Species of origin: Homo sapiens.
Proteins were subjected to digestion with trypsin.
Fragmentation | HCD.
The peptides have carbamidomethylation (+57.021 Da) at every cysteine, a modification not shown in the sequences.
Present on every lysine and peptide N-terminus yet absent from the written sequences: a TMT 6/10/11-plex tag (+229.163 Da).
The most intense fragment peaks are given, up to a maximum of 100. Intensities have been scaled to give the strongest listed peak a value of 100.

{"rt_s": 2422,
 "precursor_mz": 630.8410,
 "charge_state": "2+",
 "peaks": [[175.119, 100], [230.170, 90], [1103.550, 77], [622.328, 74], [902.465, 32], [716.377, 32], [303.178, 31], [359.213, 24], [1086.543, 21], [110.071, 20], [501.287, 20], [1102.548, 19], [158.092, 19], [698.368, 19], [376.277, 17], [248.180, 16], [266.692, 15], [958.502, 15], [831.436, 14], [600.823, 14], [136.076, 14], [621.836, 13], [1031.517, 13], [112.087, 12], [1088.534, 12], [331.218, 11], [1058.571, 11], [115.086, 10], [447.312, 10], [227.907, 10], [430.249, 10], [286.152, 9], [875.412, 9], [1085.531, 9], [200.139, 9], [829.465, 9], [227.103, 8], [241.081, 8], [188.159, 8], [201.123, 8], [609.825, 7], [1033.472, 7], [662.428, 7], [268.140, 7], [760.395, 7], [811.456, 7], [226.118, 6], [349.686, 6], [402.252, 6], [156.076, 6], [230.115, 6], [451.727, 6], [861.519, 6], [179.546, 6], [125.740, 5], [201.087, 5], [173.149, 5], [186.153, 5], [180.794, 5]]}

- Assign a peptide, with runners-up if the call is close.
  EAAQSIEQR
Confidence: 99%

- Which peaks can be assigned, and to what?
  Imm-R-NH3 (112.087), y1-NH3 (158.092), y1 (175.119), SI internal (201.123), cleaved tag (230.170), y2-NH3 (286.152), y2 (303.178), a1 (331.218), b1 (359.213), a2 (402.252), b2 (430.249), b3 (501.287), precursor-H2O++ (621.836), precursor-NH3++ (622.328), b5-H2O (698.368), b5 (716.377), y6 (760.395), b6-H2O (811.456), b6 (829.465), y7 (831.436), y8 (902.465), b7 (958.502)

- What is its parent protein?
  DENN domain-containing protein 5B (DENND5B, Q6ZUT9), residues 619 to 627.